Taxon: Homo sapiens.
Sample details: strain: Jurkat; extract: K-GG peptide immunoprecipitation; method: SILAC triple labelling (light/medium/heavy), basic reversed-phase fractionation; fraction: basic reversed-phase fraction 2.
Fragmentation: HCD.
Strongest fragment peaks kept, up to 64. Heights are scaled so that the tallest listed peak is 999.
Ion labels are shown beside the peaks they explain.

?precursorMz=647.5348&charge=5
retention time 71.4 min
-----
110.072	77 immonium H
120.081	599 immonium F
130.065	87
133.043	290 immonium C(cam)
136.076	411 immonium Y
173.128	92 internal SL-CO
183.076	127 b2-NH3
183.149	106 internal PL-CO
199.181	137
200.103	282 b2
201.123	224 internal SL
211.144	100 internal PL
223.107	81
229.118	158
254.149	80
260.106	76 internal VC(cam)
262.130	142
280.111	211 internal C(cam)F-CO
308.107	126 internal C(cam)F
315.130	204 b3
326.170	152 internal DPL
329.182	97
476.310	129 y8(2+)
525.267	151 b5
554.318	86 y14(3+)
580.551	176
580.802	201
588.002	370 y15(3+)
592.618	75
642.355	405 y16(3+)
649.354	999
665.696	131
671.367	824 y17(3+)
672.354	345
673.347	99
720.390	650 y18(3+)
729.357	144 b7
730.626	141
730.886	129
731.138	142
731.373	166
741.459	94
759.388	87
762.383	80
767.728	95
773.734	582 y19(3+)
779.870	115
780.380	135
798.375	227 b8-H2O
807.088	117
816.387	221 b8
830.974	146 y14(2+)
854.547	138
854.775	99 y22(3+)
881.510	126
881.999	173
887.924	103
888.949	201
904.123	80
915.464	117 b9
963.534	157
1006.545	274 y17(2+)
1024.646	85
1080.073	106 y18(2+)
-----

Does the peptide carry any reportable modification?
Yes (carbamidomethylation on C10 and carbamidomethylation on C17).

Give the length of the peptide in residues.
Length: 28 residues.

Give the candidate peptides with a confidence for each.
{"AQDPLFGSVC(cam)FSYTNGC(cam)HLKPSLLLRPR": 0.99}